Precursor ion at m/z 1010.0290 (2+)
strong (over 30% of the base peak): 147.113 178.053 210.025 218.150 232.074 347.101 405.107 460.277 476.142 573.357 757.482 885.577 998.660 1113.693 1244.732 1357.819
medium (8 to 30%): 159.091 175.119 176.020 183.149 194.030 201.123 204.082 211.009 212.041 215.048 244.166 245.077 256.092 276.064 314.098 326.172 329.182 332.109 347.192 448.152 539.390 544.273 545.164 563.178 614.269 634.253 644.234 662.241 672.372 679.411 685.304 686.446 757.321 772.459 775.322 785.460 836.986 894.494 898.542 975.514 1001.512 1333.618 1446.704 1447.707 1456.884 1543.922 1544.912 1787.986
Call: AC[Carbamidomethyl]DESVLMDLKALLLEAK - secure, 99%
Modifications: carbamidomethylation on C2
Elemental formula: C87H151N21O29S2
Explained intensity: 74%
Cleavages seen: 16 of 17
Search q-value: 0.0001
Neutral mass: 2018.043 Da
Fragment assignments:
147.113: y1
218.150: y2
347.192: y3
460.277: y4
573.357: y5
686.446: y6
757.482: y7
885.577: y8
998.660: y9
1113.693: y10
1244.732: y11
1357.819: y12
679.411: y12++
1456.884: y13
1543.922: y14
772.459: y14++
836.986: y15++
1787.986: y16
894.494: y16++
232.074: b2
347.101: b3
476.142: b4
563.178: b5
662.241: b6
775.322: b7
1333.618: b12
1446.704: b13
201.123: y2-NH3
329.182: y3-H2O
545.164: b5-H2O
644.234: b6-H2O
757.321: b7-H2O
204.082: a2
448.152: a4
634.253: a6
1001.512: prec-NH3++
245.077: internal DE
276.064: internal C[Carbamidomethyl]D
314.098: internal DES-H2O
332.109: internal DES
405.107: internal C[Carbamidomethyl]DE
1447.707: b13 M+1
1544.912: y14 M+1

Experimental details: Species in the dataset: Homo sapiens and Mus musculus. Proteins were cut into peptides with trypsin. The peptides were measured on Q Exactive.